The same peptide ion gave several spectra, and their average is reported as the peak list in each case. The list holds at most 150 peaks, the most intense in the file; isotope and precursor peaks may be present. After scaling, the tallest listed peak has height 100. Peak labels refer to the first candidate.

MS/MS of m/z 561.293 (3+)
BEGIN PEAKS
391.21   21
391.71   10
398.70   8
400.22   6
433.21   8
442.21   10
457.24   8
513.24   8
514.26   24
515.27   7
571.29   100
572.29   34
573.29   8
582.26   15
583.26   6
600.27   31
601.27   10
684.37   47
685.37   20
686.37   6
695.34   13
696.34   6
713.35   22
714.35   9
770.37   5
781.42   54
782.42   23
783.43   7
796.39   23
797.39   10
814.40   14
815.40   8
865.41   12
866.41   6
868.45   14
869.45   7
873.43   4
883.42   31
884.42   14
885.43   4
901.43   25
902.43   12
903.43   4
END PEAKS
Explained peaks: y(9)^2 = 391.21, y(9)^2 13C = 391.71, b(7)-H2O^2 = 398.70, y(4) = 400.22, b(8)-H2O^2 = 442.21, y(5) = 457.24, b(4) = 513.24, y(6) = 514.26, y(6) 13C = 515.27, y(7) = 571.29, y(7) 13C = 572.29, y(7) 13C2 = 573.29, b(5)-H2O = 582.26, b(5)-H2O 13C = 583.26, b(5) = 600.27, b(5) 13C = 601.27, y(8) = 684.37, y(8) 13C = 685.37, y(8) 13C2 = 686.37, b(6)-H2O = 695.34, b(6)-H2O 13C = 696.34, b(6) = 713.35, b(6) 13C = 714.35, y(9) = 781.42, y(9) 13C = 782.42, y(9) 13C2 = 783.43, b(7)-H2O = 796.39, b(7)-H2O 13C = 797.39, b(7) = 814.40, b(7) 13C = 815.40, y(10) = 868.45, y(10) 13C = 869.45, a(8) = 873.43, b(8)-H2O = 883.42, b(8)-H2O 13C = 884.42, b(8)-H2O 13C2 = 885.43, b(8) = 901.43, b(8) 13C = 902.43, b(8) 13C2 = 903.43
Interpretation: HIDFSLTSPLGGGPAGR [confident, 99%]
Mods: none
Monoisotopic mass: 1680.8584 Da

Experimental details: This sample is of Zea mays origin. The method of fragmentation was CID.